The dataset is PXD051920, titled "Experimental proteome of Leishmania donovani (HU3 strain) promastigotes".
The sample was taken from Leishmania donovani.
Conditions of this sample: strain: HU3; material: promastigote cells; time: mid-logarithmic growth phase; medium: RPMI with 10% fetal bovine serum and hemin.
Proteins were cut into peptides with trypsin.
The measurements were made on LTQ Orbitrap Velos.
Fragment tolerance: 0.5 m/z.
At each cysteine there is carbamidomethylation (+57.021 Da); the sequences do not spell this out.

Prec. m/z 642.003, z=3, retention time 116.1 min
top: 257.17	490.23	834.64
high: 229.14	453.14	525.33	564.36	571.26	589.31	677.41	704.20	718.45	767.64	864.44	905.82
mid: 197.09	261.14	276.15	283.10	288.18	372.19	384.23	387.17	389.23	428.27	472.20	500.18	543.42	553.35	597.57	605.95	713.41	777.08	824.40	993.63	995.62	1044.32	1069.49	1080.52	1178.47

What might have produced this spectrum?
{"LE[Methyl]DQAPSTHNVEVPFVK": "strong"}

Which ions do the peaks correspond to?
y3 2+: 197.09
a2: 229.14
b2: 257.17
b3: 372.19
a4 or y4-H2O: 472.20
y4: 490.23
b4: 500.18
b5-H2O: 553.35
b5: 571.26
y5: 589.31
y12 2+: 677.41
y6: 718.45
y14 2+: 777.08
y15 2+: 834.64
y16 2+: 905.82

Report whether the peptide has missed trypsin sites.
None were missed.

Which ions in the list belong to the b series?
b2, b3, b4 and b5.

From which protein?
Eukaryotic translation initiation factor 5A (A4GVE9), residues 72 to 88.